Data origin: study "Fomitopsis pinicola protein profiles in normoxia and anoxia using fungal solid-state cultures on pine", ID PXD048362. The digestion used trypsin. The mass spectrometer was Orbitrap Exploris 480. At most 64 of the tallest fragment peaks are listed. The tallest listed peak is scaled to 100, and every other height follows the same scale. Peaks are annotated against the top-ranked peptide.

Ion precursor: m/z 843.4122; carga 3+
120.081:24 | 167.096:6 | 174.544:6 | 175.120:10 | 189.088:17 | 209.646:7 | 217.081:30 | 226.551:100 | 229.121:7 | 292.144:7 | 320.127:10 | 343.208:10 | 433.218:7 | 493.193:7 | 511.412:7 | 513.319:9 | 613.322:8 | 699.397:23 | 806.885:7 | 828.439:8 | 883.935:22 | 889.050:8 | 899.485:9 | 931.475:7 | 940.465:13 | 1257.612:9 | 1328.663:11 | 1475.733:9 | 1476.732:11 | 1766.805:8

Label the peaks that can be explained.
120.081 [imm. F]; 175.120 [y1]; 189.088 [a2]; 217.081 [b2]; 320.127 [int. FDG]; 343.208 [y3]; 513.319 [y5]; 699.397 [y6]; 806.885 [y14 2+]; 828.439 [y7]; 883.935 [y16 2+]; 899.485 [y8]; 931.475 [y17-H2O 2+]; 940.465 [y17 2+]; 1257.612 [y11]; 1328.663 [y12]; 1475.733 [y13]; 1476.732 [y13 isotope]

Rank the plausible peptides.
  SEFDGILPGHFAETQAEWGLPAR (almost certain, 99%)

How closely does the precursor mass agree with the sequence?
The error is +0.6 ppm relative to the theoretical m/z of 843.4117.